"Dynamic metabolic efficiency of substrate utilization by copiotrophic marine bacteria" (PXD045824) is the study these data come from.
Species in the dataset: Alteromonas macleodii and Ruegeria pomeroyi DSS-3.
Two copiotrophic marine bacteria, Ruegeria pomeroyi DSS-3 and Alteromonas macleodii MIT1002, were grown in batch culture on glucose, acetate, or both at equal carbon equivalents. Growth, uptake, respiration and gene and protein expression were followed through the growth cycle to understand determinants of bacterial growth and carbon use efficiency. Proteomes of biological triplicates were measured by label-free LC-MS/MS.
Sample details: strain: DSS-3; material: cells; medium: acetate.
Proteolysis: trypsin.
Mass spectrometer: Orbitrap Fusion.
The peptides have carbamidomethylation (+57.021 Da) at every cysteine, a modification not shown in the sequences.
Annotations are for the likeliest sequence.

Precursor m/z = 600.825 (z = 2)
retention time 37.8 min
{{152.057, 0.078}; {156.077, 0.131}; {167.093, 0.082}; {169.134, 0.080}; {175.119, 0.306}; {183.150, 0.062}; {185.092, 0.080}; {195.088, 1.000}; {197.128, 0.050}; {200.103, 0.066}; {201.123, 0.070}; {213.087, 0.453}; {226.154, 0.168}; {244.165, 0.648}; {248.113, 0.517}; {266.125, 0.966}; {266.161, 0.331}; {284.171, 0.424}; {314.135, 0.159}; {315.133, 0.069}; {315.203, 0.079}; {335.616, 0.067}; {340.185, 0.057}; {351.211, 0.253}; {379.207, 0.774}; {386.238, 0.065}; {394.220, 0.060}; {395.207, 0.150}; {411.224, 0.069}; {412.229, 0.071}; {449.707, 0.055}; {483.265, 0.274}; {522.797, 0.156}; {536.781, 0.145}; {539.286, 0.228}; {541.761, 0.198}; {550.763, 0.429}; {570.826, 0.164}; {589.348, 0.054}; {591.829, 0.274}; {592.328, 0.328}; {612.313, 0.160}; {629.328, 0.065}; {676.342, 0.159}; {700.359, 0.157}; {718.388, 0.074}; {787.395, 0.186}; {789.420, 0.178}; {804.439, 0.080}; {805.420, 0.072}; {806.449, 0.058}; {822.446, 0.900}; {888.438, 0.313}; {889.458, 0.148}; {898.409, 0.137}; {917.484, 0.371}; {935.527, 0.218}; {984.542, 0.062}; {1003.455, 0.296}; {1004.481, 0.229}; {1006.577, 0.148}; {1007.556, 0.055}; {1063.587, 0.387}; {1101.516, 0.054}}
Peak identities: b2 (195.088), b3 (266.125), y7 (822.446), b4 (379.207), b3-H2O (248.113), y2 (284.171), y10 (1063.587), b9 (917.484), y2-H2O (266.161), prec-H2O 2+ iso1 (592.328), y4 (483.265), prec-H2O 2+ (591.829), a4 (351.211), int PIEAQ (539.286), y8 (935.527), b8 (789.420), y5 (612.313), int PIEAQH (676.342), y3-NH3 (395.207), y9 (1006.577), a2 (167.093), y7-H2O (804.439), b7 (718.388), y7-NH3 (805.420), y3 (412.229), int PIEA (411.224), int AQ (200.103), y3-H2O (394.220), int PIE (340.185), b6 (589.348)
Ranked matches:
* HGALPIEAQHK (secure)
Modified residues: none; Formula: C53H85N17O15; Monoisotopic mass: 1199.6411 Da; Intensity explained: 61%; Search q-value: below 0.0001; Observed mass: 1199.635 Da; Stretches of unproven order: P5-I6, H10-K11
Further peaks fit a co-eluting peptide: VPDTSAQDAAPK (2+), giving b2 (197.128), y2 (244.165), y3 (315.203), y4 (386.238), y6 (629.328), y7 (700.359), y8 (787.395), y9 (888.438)